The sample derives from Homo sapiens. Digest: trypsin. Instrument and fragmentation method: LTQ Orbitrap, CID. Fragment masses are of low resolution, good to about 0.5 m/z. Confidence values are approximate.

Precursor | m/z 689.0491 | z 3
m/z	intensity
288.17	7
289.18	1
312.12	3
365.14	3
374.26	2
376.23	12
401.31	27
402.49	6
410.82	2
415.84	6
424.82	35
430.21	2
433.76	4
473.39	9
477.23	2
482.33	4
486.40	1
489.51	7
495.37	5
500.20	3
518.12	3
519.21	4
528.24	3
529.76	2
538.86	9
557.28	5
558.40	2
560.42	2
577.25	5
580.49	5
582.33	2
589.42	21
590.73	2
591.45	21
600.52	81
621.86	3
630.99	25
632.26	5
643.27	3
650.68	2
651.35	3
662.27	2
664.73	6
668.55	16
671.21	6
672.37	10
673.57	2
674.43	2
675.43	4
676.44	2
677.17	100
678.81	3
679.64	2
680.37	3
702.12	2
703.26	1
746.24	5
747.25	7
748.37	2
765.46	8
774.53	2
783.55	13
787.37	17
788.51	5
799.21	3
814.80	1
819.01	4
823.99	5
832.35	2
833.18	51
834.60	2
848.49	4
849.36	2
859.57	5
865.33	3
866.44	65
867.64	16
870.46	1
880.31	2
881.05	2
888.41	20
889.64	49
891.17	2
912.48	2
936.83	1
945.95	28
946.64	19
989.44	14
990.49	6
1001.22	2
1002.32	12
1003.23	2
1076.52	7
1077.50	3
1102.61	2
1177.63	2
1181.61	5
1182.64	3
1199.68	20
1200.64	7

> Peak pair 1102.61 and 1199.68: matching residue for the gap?
Gap of 97.07 observed, consistent with residue mass 97.05 for proline (P).

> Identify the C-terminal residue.
Arginine, written R.

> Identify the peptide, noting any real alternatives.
{"(+229.16)-SLFSTTPLTTDDGVLLR": 0.99}

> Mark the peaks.
288.17 is y2 | 401.31 is y3 | 557.28 is y5 | 672.37 is y6 | 787.37 is y7 | 888.41 is y8 | 989.44 is y9 | 495.37 is y9 2+ | 1102.61 is y10 | 1199.68 is y11 | 600.52 is y11 2+ | 430.21 is b2 | 577.25 is b3 | 765.46 is b5 | 866.44 is b6 | 1076.52 is b8 | 538.86 is b8 2+ | 1177.63 is b9 | 589.42 is b9 2+ | 783.55 is b13 2+ | 833.18 is b14 2+ | 889.64 is b15 2+ | 945.95 is b16 2+ | 1181.61 is y11-H2O | 591.45 is y11-H2O 2+ | 848.49 is b6-H2O | 630.99 is b10-H2O 2+ | 402.49 is y3 isotope | 558.40 is y5 isotope | 788.51 is y7 isotope | 849.36 is b6-H2O isotope | 990.49 is y9 isotope | 1077.50 is b8 isotope | 1200.64 is y11 isotope